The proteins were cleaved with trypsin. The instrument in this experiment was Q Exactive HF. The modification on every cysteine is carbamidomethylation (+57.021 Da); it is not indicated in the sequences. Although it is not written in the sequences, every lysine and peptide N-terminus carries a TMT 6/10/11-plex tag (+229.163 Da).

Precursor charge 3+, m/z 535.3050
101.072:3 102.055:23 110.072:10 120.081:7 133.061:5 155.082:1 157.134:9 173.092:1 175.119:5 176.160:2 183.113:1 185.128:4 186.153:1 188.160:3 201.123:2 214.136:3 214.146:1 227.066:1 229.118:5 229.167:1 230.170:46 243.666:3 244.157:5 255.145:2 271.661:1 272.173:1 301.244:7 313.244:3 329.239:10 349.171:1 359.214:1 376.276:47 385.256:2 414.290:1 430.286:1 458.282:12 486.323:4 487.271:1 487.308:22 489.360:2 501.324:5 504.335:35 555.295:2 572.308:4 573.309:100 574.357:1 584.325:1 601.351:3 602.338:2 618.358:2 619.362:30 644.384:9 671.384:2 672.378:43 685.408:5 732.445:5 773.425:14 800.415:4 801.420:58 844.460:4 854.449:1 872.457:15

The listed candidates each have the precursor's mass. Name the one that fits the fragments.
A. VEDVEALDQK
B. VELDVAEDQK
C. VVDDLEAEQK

Candidate A: VEDVEALDQK. How many b and y ions does each candidate match? 10 for A, 5 for B and 3 for C.

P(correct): 0.99
Annotated peaks: 376.276 [y1] | 504.335 [y2] | 619.362 [y3] | 732.445 [y4] | 329.239 [b1] | 458.282 [b2] | 573.309 [b3] | 672.378 [b4] | 801.420 [b5] | 872.457 [b6] | 486.323 [y2-H2O] | 487.308 [y2-NH3] | 244.157 [y2-NH3 2+] | 601.351 [y3-H2O] | 602.338 [y3-NH3] | 555.295 [b3-H2O] | 854.449 [b6-H2O] | 301.244 [a1] | 430.286 [a2] | 644.384 [a4] | 773.425 [a5] | 844.460 [a6] | 157.134 [internal-AL-CO] | 185.128 [internal-AL] | 201.123 [internal-VE-CO] | 229.118 [internal-VE] | 101.072 [imm(Q)] | 102.055 [imm(E)] | 230.170 [cleaved tag]